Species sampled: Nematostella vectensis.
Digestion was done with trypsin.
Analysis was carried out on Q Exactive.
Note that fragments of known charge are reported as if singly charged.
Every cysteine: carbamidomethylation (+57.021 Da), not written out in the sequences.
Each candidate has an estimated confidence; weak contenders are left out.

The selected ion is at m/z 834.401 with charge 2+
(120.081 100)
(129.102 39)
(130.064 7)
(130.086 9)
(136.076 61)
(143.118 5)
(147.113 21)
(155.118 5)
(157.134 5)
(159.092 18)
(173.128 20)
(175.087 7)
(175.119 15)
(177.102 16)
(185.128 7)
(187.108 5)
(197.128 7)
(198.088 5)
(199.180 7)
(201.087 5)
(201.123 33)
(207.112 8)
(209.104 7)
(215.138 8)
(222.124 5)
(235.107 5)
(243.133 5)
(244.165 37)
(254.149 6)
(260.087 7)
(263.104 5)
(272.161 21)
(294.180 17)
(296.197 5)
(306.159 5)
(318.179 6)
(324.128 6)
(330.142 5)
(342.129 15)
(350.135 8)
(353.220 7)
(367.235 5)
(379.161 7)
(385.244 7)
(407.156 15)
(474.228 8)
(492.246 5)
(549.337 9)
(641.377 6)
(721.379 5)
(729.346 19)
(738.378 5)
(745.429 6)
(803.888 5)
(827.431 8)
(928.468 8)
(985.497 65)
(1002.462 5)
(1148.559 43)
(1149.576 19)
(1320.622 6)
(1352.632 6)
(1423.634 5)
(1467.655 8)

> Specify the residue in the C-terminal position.
Lysine [K].

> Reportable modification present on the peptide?
No.

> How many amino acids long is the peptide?
15 amino acid residues.

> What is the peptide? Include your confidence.
ISDGFYGTGESFLFK [99%]

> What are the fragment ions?
120.08 F immonium
985.50 y9
136.08 Y immonium
1148.56 y10
129.10 y1-H2O
201.12 b2
147.11 y1
173.13 a2
294.18 y2
407.16 internal-SDGF
130.09 y1-NH3
827.43 y7
207.11 internal-SF-CO
928.47 y8
1467.66 y13
379.16 internal-YGTG
260.09 internal-SDG
641.38 y5
1352.63 y12
235.11 internal-SF

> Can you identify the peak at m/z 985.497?
The m/z 985.497 peak is y9, meaning the last 9 residues (GTGESFLFK), charge 1+.